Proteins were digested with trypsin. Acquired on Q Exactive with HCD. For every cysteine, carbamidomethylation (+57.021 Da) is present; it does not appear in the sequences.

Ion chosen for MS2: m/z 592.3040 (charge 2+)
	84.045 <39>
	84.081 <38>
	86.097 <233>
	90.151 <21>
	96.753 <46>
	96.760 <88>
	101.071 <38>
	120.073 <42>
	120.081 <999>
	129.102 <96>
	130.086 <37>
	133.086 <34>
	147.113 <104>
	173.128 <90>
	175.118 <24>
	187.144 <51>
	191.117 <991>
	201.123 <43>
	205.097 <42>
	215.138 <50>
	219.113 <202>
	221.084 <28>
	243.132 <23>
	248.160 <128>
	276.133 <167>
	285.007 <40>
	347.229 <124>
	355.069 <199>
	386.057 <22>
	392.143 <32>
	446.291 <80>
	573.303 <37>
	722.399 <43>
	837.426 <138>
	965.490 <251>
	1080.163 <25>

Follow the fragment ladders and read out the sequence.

Neutral precursor mass: 1182.593 Da, from m/z 592.3040 at charge 2+.

Beginning at water plus a proton (19.018), read the y ions from the C-terminus:
y1 147.113: +128.095 = K
y2 248.160: +101.047 = T
y3 347.229: +99.069 = V
y4 446.291: +99.062 = V
y6 722.399: +276.108 = perhaps E + F (order unknown)
y7 837.426: +115.027 = D
y? 965.490: +128.064 = perhaps Q, or A + G (order unknown)
Final y -> MH+: 218.11 = perhaps A + F (order unknown)

Reading the b ions from the N-terminus, with a proton (1.007) as the start:
b2 219.113: +218.106 = perhaps A + F (order unknown)
b3 276.133: +57.020 = G

b 276.133 plus y 837.426 differs from the neutral mass plus two protons by 71.05 = A

From these steps alone: <gap 218.106>GAD<gap 276.108>VVTK.

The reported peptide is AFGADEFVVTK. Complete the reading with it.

- AF: calculated 218.106, observed 218.106
- EF: calculated 276.111, observed 276.108
Total: 1182.592 Da calculated, 1182.593 Da from the precursor.

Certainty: 0.99
Ions assigned: 147.113 (y1), 248.160 (y2), 347.229 (y3), 446.291 (y4), 722.399 (y6), 837.426 (y7), 965.490 (y9), 219.113 (b2), 276.133 (b3), 129.102 (y1-H2O), 130.086 (y1-NH3), 191.117 (a2), 173.128 (int. VT-CO), 201.123 (int. VT), 205.097 (int. FG), 392.143 (int. DEF), 84.045 (E-H2O immonium), 84.081 (K-NH3 immonium), 120.081 (F immonium)